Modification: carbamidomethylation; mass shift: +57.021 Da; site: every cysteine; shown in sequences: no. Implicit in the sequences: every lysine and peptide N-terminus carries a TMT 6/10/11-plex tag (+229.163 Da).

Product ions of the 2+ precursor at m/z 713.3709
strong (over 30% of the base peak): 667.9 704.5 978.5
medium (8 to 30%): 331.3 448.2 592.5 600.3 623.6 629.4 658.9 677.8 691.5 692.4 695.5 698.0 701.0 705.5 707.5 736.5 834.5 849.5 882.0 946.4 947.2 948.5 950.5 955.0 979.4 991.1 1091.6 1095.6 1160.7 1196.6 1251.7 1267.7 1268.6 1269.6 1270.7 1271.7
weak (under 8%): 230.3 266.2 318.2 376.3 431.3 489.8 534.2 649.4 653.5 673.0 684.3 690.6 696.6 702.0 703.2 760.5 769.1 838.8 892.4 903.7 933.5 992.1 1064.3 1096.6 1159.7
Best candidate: TFNGSIELCR (confidence 99%)
Modified residues: only the fixed ones
Chemical formula: C58[13C]4H101N16[15N]O19S
Calculated monoisotopic mass: 1424.7285 Da
Precursor mass error: -0.9 ppm
Intensity explained: 44%
Bonds covered: 9 of 9
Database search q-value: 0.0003
Source protein: Rho guanine nucleotide exchange factor 2 (ARHGEF2, Q92974)
Protein's organism: Homo sapiens
Observed mass: 1424.727 Da
Explained peaks:
  318.2 y2-NH3
  331.3 b1
  431.3 y3-NH3
  448.2 y3
  592.5 b3
  649.4 b4
  704.5 precursor-H2O++
  736.5 b5
  760.5 y6-NH3
  834.5 y7
  849.5 b6
  948.5 y8
  950.5 a7
  978.5 b7
  979.4 b7 13C
  1091.6 b8
  1095.6 y9
  1096.6 y9 13C
  1251.7 b9

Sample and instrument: Taxonomy: Homo sapiens. The digestion used trypsin. For these measurements the instrument was Orbitrap Fusion Lumos and fragmentation was done by CID. Fragment m/z values are accurate only to about 0.5.